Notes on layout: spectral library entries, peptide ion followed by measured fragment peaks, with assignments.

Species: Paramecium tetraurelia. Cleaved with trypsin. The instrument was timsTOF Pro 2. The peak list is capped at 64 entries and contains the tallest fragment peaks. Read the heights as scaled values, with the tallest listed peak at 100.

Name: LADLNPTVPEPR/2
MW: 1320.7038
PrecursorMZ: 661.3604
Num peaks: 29
102.055 4 imm. E
106.026 3
118.592 3
120.080 5
129.102 7
130.457 3
136.075 13
147.112 6
175.118 3 y1
181.423 3
185.127 5 b2
185.165 3
228.133 4 internal-LN
272.170 16 y2
300.153 18 b3
366.906 8
384.914 21
385.243 6
402.923 5
464.880 35
482.890 33
498.264 18 y4
630.313 5
652.815 7
689.323 6
779.322 6
795.432 100 y7
909.467 27 y8
1282.689 8
How sure: 99%

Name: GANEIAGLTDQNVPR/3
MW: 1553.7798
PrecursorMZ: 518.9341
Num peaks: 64
120.080 10
127.086 18
129.066 13 b2
129.102 5
136.075 7
143.117 9 internal-GL-28
149.045 14
157.133 3
167.055 21
171.112 7 internal-GL
175.118 16 y1
177.102 3
189.085 3 internal-TD-28
197.127 6 internal-VP
215.139 5 internal-LT
216.097 3 internal-NE-28
217.081 6 internal-TD
223.062 6
226.081 9 b3-17
239.094 6
242.149 6 internal-IAG
243.107 13 b3
244.092 28 internal-NE
255.144 13 y2-17
272.170 73 y2
281.051 13
299.026 3
299.060 100
312.153 2
327.128 3
344.976 17
355.123 4 b4-17
357.176 9 internal-NEI
359.028 12
371.239 24 y3
372.149 16 b4
415.035 25
440.214 19
457.241 3
468.203 4 b5-17
485.284 52 y4
496.266 4
511.249 3
526.779 3 y10-18(2+)
558.244 3
568.267 4
596.319 21 y5-17
613.344 45 y5
710.351 3 y6-18
711.341 7 y6-17
726.368 3 b8
728.365 53 y6
811.406 3 y7-18
812.398 3
818.461 3
829.414 47 y7
882.468 5
981.513 3 y9-18
982.501 3 y9-17
999.520 11 y9
1036.529 5
1052.548 5 y10-18
1070.549 9 y10
1462.312 3
How sure: 99%

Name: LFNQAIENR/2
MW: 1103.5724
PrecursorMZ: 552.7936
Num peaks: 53
84.045 10 imm. E-18
84.081 7
86.097 100 imm. L/I
87.056 9 imm. N
101.071 10 imm. Q
110.072 6
114.510 5
116.071 8
120.081 91 imm. F
120.102 4
129.102 11
130.086 6
132.077 7
136.076 20
143.081 5
143.118 6
147.113 9
156.761 5
161.092 28
169.096 6
175.119 19 y1
181.207 6
189.086 23
207.113 9
215.140 7
219.247 5
231.312 4
233.165 69 a2
253.097 6
261.159 24 b2
262.119 5 internal-FN
289.161 12 y2
418.204 26 y3
430.836 6
437.247 8
454.817 7
472.832 28
516.372 7
531.286 39 y4
602.324 61 y5
653.323 39
691.660 8
730.378 17 y6
768.351 43
771.483 8
827.405 14 y7-17
844.432 55 y7
845.422 18
847.855 9
861.445 10
914.067 9
915.415 18
916.430 10
How sure: 99%

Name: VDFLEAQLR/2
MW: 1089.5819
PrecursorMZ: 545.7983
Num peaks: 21
86.097 84 imm. L/I
101.071 10 imm. Q
101.931 10
105.581 11
118.083 11
120.081 100 imm. F
134.917 10
136.075 20
153.925 10
175.118 18 y1
214.480 12
215.101 17 b2
233.161 16
277.609 12
362.167 27 b3
487.296 17 y4
616.337 91 y5
729.416 70 y6
741.339 22
778.617 30
875.218 21
How sure: 99%

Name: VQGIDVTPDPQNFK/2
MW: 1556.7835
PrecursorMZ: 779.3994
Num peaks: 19
117.102 11
120.080 11 imm. F
147.111 10 y1
163.665 10
228.133 27 b2
279.518 11
279.551 11
285.154 55 b3
295.140 10
312.129 17
610.585 14
633.334 100 y5
831.077 18
845.406 59 y7
867.675 16
946.453 37 y8
1160.547 31 y10
1330.662 41 y12
1363.634 23
How sure: 99%